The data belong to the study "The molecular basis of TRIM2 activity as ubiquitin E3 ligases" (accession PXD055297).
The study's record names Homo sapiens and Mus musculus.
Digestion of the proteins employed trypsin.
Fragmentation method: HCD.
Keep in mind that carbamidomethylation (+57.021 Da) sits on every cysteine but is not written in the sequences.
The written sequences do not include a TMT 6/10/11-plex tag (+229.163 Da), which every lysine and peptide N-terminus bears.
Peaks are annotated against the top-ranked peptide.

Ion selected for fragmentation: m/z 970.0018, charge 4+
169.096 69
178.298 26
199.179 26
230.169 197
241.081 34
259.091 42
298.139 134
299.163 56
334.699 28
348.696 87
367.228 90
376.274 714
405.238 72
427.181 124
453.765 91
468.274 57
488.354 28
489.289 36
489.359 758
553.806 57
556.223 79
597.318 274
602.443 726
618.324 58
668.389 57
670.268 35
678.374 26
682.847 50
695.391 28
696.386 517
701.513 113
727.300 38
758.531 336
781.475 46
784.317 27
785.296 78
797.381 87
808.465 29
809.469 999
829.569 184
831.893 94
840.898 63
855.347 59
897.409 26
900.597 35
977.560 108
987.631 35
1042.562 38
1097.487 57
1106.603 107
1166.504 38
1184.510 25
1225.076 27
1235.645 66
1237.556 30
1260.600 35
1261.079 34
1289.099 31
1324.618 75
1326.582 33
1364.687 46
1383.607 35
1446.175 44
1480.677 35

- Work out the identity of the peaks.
  376.274: y1 +K, 489.359: y2 +I, 602.443: y3 +L, 701.513: y4 +V, 758.531: y5 +G, 829.569: y6 +A, 987.631: y8 +SA, 1042.562: y20++, 367.228: b1 +H, 468.274: b2 +T, 597.318: b3 +E, 299.163: b3++, 696.386: b4 +V, 348.696: b4++, 809.469: b5 +L, 405.238: b5++, 453.765: b6++ +P, 977.560: b7 +A, 489.289: b7++, 1106.603: b8 +E, 553.806: b8++, 1235.645: b9 +E, 618.324: b9++, 1364.687: b10 +E, 682.847: b10++, 797.381: b12++ +ND, 840.898: b13++ +S, 1225.076: b21++, 1289.099: b23++ +AG, 1324.618: b24++ +A, 678.374: b4-H2O, 831.893: b13-H2O++, 1480.677: b27-NH3++, 668.389: a4, 781.475: a5, 169.096: int PA, 241.081: int EE-H2O, 259.091: int EE, 298.139: int PAE, 427.181: int PAEE, 556.223: int PAEEE, 670.268: int PAEEEN, 230.169: intact tag

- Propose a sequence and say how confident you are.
  HTEVLPAEEENDSLGTESSHGAGALESAAGVLIK [confident]